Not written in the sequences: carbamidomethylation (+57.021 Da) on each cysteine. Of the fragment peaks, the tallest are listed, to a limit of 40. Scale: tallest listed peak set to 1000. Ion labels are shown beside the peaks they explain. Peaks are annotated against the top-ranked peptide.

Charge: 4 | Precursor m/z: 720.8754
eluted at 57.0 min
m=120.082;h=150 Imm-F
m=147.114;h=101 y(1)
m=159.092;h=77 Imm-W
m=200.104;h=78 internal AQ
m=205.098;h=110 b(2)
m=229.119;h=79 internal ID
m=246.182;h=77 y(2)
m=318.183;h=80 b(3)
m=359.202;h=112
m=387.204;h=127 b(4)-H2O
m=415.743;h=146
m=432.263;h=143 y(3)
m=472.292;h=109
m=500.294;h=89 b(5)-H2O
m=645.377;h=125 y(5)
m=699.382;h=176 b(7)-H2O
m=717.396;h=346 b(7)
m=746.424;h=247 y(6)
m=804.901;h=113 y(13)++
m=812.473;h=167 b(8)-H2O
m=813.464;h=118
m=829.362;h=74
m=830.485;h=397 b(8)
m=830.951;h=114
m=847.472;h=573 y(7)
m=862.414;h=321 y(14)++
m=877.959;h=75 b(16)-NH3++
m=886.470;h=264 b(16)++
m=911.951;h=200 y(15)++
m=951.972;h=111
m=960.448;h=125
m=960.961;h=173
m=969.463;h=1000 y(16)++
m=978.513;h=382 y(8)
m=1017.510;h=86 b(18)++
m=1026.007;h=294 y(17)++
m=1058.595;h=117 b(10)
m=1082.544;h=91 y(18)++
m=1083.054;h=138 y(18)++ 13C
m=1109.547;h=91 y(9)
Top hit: FGLSIAQLIDVDEKNQMMTTNVWVK (99%)
Chemical formula: C128H206N32O39S2; Calculated monoisotopic mass: 2879.4561 Da; Mass error: +5.7 ppm; Backbone bonds with an ion: 16 of 24; From protein: Neuronal acetylcholine receptor subunit alpha-4 (CHRNA4, P43681); Location: 66-90

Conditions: The biological material was derived from Homo sapiens. The digestion used trypsin. Dissociation method: HCD.